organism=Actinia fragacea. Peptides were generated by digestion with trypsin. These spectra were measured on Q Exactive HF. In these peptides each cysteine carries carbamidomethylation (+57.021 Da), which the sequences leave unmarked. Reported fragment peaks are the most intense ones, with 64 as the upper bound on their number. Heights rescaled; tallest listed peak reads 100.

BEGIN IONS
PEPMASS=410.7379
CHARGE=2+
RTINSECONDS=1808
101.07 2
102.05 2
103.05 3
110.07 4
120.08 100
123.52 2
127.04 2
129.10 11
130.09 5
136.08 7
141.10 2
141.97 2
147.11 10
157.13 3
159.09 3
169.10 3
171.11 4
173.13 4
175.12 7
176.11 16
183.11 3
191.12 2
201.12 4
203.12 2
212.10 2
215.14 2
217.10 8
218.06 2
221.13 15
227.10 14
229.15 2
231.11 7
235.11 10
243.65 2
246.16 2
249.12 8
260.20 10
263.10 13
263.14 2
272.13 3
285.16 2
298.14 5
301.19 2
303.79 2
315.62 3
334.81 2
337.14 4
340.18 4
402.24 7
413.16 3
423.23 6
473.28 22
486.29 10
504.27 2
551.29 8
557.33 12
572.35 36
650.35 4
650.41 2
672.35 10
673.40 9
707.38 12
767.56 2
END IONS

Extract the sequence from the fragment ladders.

Precursor m/z 410.7379, charge 2+, neutral mass 819.461 Da.

Reading the y ions from the C-terminus, with water plus a proton (19.018) as the start:
y1 175.12: +156.10 = R
y3 423.23: +248.11 = maybe F + T; order not shown
y4 551.29: +128.06 = Q
y5 650.35: +99.06 = V
y6 707.38: +57.03 = G
From the final y ion to the whole peptide (MH+): 113.09 = L/I

What the steps support is LGVQ{248.11}R; they leave the rest open. L stands for leucine or isoleucine, which have the same mass.

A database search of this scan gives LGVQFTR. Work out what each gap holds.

Gap 248.11 -> FT (248.116)
Calculated mass 819.460 Da; observed 819.461 Da.

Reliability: 95%
Peaks accounted for: 101.07 (immonium Q) | 120.08 (immonium F) | 171.11 (b(2)) | 175.12 (y(1)) | 285.16 (GVQ internal) | 423.23 (y(3)) | 551.29 (y(4)) | 650.35 (y(5)) | 707.38 (y(6))